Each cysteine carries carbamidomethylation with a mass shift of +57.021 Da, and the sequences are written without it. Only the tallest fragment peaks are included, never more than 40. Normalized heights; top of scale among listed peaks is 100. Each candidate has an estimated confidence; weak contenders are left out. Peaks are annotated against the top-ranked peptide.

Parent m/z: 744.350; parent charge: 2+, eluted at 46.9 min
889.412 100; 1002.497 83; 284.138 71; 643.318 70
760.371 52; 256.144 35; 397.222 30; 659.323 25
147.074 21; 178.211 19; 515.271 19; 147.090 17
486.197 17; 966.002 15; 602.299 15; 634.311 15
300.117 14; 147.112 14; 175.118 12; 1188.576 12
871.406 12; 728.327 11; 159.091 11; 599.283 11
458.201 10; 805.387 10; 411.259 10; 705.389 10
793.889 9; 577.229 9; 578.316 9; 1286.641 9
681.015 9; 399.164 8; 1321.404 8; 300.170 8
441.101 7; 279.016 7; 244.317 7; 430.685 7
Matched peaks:
ion	m/z
y1	175.118
y4	515.271
y5	602.299
y6	659.323
y7	760.371
y8	889.412
y9	1002.497
y10	1188.576
y11^2+	643.318
b3	300.117
b4	486.197
b5	599.283
b6	728.327
y8-H2O	871.406
y11-H2O^2+	634.311
a4	458.201
PW-CO internal	256.144
PW internal	284.138
WI internal	300.170
PWI internal	397.222
DPW internal	399.164
imm(W)	159.091
Call: SDPWIETGSGPWR 99%
Chemical formula: C67H94N18O21
Intensity explained: 76%
Bond coverage: 9 of 12
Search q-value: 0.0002
From protein: Metallo-beta-lactamase superfamily protein (MSMEG_6071, A0R555)
Location: 302-314
Taxon: Mycolicibacterium smegmatis
Precursor neutral mass: 1486.685 Da
Order not fixed by the main ion series: S1-D2, G10-W12

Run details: Taxonomy: Mycolicibacterium smegmatis. FLAG pull-downs were used to find interaction partners of the essential transcription factor CarD and of ApeB in Mycobacterium smegmatis. Eluates from CarD-FLAG, ApeB-FLAG and untagged wild-type strains were analysed at exponential and stationary growth phase, one run each. Recorded for this sample: material: cells; genotype: CarD-FLAG; treatment: anhydrotetracycline induction; dose: 1 ng/mL anhydrotetracycline; time: stationary phase (24 h); medium: Middlebrook 7H9 with 0.2% glycerol and 0.05% Tween 80; extract: anti-FLAG immunoprecipitation eluate. Proteolysis was carried out with trypsin. The instrument in this experiment was Orbitrap Fusion Lumos; ions were fragmented by HCD.